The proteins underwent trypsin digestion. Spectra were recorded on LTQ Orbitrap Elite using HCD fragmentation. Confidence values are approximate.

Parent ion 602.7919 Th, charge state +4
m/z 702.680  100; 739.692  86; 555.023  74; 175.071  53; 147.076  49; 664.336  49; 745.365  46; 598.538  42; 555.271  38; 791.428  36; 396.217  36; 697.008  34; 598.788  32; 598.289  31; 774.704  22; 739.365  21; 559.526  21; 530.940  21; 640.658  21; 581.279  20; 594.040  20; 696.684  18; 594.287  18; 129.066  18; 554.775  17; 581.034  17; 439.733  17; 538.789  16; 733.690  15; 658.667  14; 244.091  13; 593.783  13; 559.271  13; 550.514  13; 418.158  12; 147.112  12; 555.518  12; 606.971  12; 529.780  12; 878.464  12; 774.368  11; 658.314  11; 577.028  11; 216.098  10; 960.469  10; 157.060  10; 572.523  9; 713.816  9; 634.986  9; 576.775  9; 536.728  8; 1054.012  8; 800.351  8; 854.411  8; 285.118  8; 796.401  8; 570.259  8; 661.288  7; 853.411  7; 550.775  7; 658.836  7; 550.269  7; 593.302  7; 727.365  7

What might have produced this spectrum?
SSQDATIDHHLTSHSPESIAFK (99%)

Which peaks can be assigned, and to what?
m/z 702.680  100 [y19(3+)]; 739.692  86 [?]; 555.023  74 [?]; 175.071  53 [b2]; 147.076  49 [a2]; 664.336  49 [y18(3+)]; 745.365  46 [y20(3+)]; 598.538  42 [p-NH3(4+)]; 555.271  38 [?]; 791.428  36 [y7]; 396.217  36 [y7(2+)]; 697.008  34 [?]; 598.788  32 [p-NH3(4+)+i]; 598.289  31 [p-H2O(4+)]; 774.704  22 [y21(3+)+i]; 739.365  21 [?]; 559.526  21 [y20(4+)+i]; 530.940  21 [y14(3+)]; 640.658  21 [y17(3+)]; 581.279  20 [?]; 594.040  20 [?]; 696.684  18 [?]; 594.287  18 [b11-H2O(2+)]; 129.066  18 [?]; 554.775  17 [?]; 581.034  17 [y21(4+)]; 439.733  17 [y8(2+)]; 538.789  16 [?]; 733.690  15 [?]; 658.667  14 [?]; 244.091  13 [internal QD]; 593.783  13 [y11-NH3(2+)]; 559.271  13 [y20(4+)]; 550.514  13 [?]; 418.158  12 [b4]; 147.112  12 [y1]; 555.518  12 [?]; 606.971  12 [y16(3+)]; 529.780  12 [?]; 878.464  12 [y8]; 774.368  11 [y21(3+)]; 658.314  11 [?]; 577.028  11 [?]; 216.098  10 [internal SQ]; 960.469  10 [y17(2+)]; 157.060  10 [b2-H2O]; 572.523  9 [?]; 713.816  9 [?]; 634.986  9 [?]; 576.775  9 [?]; 536.728  8 [?]; 1054.012  8 [?]; 800.351  8 [b8-H2O]; 854.411  8 [?]; 285.118  8 [b3-H2O]; 796.401  8 [?]; 570.259  8 [?]; 661.288  7 [?]; 853.411  7 [y15(2+)]; 550.775  7 [?]; 658.836  7 [y12(2+)]; 550.269  7 [?]; 593.302  7 [y11-H2O(2+)]; 727.365  7 [y13(2+)]